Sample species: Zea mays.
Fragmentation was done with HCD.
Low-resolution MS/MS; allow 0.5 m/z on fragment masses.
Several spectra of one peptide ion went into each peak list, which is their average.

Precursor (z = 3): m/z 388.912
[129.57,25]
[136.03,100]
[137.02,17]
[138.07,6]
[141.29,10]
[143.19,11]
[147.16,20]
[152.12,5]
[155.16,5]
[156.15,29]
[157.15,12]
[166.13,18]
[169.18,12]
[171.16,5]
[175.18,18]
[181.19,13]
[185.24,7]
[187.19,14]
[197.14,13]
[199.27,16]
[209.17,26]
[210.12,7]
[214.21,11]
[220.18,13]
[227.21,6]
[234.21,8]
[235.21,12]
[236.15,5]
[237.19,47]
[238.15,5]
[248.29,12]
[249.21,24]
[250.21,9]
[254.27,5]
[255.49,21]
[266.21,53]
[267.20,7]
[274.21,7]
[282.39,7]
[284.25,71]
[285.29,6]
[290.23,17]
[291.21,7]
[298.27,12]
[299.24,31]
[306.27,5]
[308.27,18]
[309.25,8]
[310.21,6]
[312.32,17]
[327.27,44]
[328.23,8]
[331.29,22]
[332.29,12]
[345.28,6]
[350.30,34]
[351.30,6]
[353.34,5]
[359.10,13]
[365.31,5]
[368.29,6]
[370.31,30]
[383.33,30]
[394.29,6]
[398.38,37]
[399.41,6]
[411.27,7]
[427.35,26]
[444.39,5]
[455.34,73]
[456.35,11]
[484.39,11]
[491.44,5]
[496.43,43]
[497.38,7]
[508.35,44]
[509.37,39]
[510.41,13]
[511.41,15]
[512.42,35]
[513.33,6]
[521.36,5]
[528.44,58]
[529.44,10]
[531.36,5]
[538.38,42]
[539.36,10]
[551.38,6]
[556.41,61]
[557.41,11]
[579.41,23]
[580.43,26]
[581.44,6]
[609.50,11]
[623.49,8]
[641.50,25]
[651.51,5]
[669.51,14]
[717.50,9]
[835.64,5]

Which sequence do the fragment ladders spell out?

The neutral mass calculated from the precursor m/z 388.912 and charge 3+ is 1163.714 Da.

Reading the y ions from the C-terminus, with water plus a proton (19.018) as the start:
y1 147.16: +128.14 = K/Q
y2 284.25: +137.09 = H
y3 383.33: +99.08 = V
y4 496.43: +113.10 = L/I
y5 609.50: +113.07 = L/I
From the final y ion to the full peptide (MH+): 555.22 = unidentified residues

Series: b; read from: N-terminus; start: a proton (1.007):
b2 214.21: +213.20 = a gap, perhaps G + R, or N + V
b3 327.27: +113.06 = L/I
b4 398.38: +71.11 = A
b5 455.34: +56.96 = G
b6 556.41: +101.07 = T
b7 669.51: +113.10 = L/I

Together the steps give {213.20}LAGTLLVH(K/Q), with each open stretch written as its mass. Each L may be isoleucine.

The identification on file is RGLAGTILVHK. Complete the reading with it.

RG accounts for the 213.20 gap (calc. 213.123).
The peptide's calculated mass is 1163.714 Da.

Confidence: near certain, 99%
Peak identities:
147.16  y1
284.25  y2
383.33  y3
496.43  y4
609.50  y5
214.21  b2
327.27  b3
398.38  b4
455.34  b5
556.41  b6
669.51  b7
266.21  y2-H2O
365.31  y3-H2O
197.14  b2-NH3
651.51  b7-H2O
299.24  a3
399.41  b4 13C
456.35  b5 13C
497.38  y4 13C
557.41  b6 13C